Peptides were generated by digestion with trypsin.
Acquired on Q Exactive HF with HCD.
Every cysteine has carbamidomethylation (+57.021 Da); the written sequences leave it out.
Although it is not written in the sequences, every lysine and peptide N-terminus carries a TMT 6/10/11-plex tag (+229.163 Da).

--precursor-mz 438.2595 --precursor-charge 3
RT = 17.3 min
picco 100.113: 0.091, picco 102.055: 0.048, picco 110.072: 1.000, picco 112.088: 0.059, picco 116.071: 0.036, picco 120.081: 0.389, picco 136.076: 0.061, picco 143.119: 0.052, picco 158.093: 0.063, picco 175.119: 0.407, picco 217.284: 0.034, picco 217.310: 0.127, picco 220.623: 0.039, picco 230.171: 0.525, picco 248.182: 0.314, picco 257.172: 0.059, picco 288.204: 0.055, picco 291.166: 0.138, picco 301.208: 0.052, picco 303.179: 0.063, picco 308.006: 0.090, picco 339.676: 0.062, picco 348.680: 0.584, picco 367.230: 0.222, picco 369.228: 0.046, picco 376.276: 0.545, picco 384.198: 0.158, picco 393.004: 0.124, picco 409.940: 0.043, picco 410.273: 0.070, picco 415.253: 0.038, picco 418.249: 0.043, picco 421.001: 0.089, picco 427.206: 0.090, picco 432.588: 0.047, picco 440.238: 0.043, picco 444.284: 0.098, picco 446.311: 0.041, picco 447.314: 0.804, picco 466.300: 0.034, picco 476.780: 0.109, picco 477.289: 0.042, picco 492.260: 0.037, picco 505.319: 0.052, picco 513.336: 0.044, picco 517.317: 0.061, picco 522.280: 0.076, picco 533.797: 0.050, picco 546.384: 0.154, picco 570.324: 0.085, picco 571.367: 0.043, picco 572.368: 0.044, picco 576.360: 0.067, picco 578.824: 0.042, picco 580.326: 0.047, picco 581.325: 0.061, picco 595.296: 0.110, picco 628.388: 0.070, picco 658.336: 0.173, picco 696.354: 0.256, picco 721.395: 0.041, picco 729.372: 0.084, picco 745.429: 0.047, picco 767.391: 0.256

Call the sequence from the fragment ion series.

Precursor neutral mass is 1311.757 Da (m/z 438.2595, charge state 3+).

The y ions, taken from the C-terminus, build up from water plus a proton (19.018):
y1 376.276: +357.258 = K(+229.16)
y2 447.314: +71.038 = A
y3 546.384: +99.070 = V
Beyond the last y ion, up to the whole peptide (MH+): 766.38 = an unassigned stretch

From the N-terminus, the b series, with one proton (1.007) as its origin:
b1 367.230: +366.223 = H with the terminal +229.16
b2 466.300: +99.070 = V
b3 581.325: +115.025 = a mass that would fit D
b4 696.354: +115.029 = D
b5 767.391: +71.037 = A
From the last b ion to the whole peptide (MH+ - H2O): 527.36 = an unassigned stretch

That gives HV[115.025]DAVAK; these steps do not settle the rest.

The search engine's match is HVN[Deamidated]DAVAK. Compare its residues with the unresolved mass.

115.025: N[Deamidated], 115.027 by calculation
The whole peptide comes to 1311.755 Da, against 1311.757 measured.

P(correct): 99%
Peak labels: 376.276 = y1, 447.314 = y2, 546.384 = y3, 367.230 = b1, 466.300 = b2, 581.325 = b3, 291.166 = b3(2+), 696.354 = b4, 348.680 = b4(2+), 767.391 = b5, 384.198 = b5(2+), 339.676 = b4-H2O(2+), 432.588 = precursor-NH3(3+), 110.072 = H immonium, 230.171 = whole tag